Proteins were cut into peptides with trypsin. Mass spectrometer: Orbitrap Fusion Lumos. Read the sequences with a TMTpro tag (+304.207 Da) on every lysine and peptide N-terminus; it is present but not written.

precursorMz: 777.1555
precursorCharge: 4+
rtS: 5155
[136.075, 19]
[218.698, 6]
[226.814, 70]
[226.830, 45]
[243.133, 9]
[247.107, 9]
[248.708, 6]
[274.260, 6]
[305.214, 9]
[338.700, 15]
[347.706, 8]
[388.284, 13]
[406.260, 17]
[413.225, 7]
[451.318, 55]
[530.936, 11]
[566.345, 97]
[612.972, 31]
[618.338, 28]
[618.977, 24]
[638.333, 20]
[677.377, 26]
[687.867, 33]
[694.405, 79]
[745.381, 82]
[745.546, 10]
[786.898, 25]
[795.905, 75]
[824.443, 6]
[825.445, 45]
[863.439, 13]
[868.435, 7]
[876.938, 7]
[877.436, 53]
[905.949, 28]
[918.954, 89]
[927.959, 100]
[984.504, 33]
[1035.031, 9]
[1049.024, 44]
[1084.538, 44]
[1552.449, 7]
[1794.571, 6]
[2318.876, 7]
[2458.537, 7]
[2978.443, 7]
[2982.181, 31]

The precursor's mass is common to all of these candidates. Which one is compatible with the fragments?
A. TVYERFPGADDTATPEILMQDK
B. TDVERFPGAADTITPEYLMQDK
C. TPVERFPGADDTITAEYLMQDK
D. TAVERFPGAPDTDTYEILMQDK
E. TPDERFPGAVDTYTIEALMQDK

E, namely TPDERFPGAVDTYTIEALMQDK. Match counts for b and y ions: 8 for A, 8 for B, 12 for C, 8 for D and 18 for E.

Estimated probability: 0.99
Peak identities: immonium Y 136.08, int. IE 243.13, tag ion 305.21, y3-H2O^2 338.70, y3^2 347.71, b1 406.26, y4^2 413.23, y1 451.32, y2 566.35, b3 618.34, b9^2 638.33, y3-NH3 677.38, b10^2 687.87, y3 694.41, b11^2 745.38, b12-H2O^2 786.90, b12^2 795.91, y4 825.45, y20^3 868.44, b13^2 877.44, b14-H2O^2 918.95, b14^2 927.96, b15^2 984.50, b16^2 1049.02, b17^2 1084.54